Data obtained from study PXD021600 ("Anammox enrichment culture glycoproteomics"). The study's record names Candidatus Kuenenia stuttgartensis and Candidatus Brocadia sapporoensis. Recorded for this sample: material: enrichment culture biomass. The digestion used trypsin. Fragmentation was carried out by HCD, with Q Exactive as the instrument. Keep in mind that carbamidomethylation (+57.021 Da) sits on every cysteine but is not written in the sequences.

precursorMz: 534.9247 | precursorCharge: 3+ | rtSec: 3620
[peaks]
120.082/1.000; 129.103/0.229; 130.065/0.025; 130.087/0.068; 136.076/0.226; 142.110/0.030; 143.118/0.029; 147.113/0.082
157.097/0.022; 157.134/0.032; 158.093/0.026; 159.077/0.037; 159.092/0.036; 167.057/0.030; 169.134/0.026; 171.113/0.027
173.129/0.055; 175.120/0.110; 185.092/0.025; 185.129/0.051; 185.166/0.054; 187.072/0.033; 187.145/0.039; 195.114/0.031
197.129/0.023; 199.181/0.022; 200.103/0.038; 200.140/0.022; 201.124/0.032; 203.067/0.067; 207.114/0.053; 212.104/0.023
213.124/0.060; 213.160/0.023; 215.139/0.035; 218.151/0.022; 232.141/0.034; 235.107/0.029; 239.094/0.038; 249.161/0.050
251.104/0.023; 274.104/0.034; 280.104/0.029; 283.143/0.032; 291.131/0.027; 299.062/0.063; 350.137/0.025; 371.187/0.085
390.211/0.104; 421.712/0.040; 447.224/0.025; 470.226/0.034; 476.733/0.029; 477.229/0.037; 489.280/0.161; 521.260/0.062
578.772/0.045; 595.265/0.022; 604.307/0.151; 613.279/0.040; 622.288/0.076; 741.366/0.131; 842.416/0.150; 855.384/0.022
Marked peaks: 175.120 is y1, 232.141 is y2, 390.211 is y4, 489.280 is y5, 604.307 is y6, 741.366 is y7, 371.187 is y7++, 842.416 is y8, 421.712 is y8++, 521.260 is y10++, 578.772 is y11++, 622.288 is y12++, 213.124 is b2, 447.224 is b4, 158.093 is y1-NH3, 476.733 is y9-H2O++, 477.229 is y9-NH3++, 613.279 is y12-H2O++, 195.114 is b2-H2O, 185.129 is a2, 129.103 is internal-VG-CO, 157.097 is internal-VG, 159.077 is internal-GT, 187.072 is internal-DA, 200.103 is internal-AQ, 203.067 is internal-SD, 207.114 is internal-FS-CO, 235.107 is internal-FS, 274.104 is internal-SDA, 350.137 is internal-FSD, 120.082 is Imm-F
Candidates: {"(fo)-ALFSDAQTHDVGTGR": "good"}
Mods: formylation on the N-terminus
Formula: C67H103N21O25
Error: +5.5 ppm
Matched intensity: 69%
Backbone bonds with an ion: 11 of 14
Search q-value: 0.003
Neutral mass: 1601.752 Da